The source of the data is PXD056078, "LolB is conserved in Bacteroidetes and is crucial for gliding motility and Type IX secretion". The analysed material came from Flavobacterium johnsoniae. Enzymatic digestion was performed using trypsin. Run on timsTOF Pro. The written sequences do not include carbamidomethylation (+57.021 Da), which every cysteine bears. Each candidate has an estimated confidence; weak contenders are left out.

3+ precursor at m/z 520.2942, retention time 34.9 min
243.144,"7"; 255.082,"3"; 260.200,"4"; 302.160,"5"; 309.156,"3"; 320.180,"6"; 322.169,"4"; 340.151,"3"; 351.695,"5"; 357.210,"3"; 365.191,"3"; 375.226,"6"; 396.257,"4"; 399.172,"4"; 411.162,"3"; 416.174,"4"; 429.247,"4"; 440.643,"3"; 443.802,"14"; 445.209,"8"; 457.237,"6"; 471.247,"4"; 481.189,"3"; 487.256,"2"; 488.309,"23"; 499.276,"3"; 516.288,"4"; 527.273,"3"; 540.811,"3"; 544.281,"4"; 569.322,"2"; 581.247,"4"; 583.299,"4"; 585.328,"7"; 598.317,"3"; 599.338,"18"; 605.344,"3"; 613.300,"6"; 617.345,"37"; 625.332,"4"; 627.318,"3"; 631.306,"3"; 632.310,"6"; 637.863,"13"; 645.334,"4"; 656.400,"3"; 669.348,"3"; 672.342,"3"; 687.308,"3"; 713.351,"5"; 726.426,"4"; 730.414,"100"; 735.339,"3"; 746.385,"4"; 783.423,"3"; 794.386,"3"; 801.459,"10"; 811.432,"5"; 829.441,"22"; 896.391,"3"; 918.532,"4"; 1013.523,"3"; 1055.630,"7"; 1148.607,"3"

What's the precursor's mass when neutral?
1557.861 Da [(m/z − 1.00728) × 3].

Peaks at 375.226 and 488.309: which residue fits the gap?
The two peaks differ by 113.083; this matches leucine or isoleucine (L/I), residue mass 113.084.

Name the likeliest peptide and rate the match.
VSVKNDSVIELDLK
ID confidence: very strong, 99%

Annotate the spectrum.
730.414: y13++
617.345: y5+
488.309: y4+
829.441: b8+
599.338: y5-H2O+
445.209: internal KNDS
243.144: internal KN
375.226: y3+
811.432: b8-H2O+
713.351: b7-NH3+
322.169: b6++
396.257: b4-H2O+
625.332: b6-H2O+
471.247: internal IELD
516.288: y9++
429.247: internal SVKN
260.200: y2+
527.273: b10-H2O++
357.210: y3-H2O+

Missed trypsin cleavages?
1, on the C-terminal side of K4.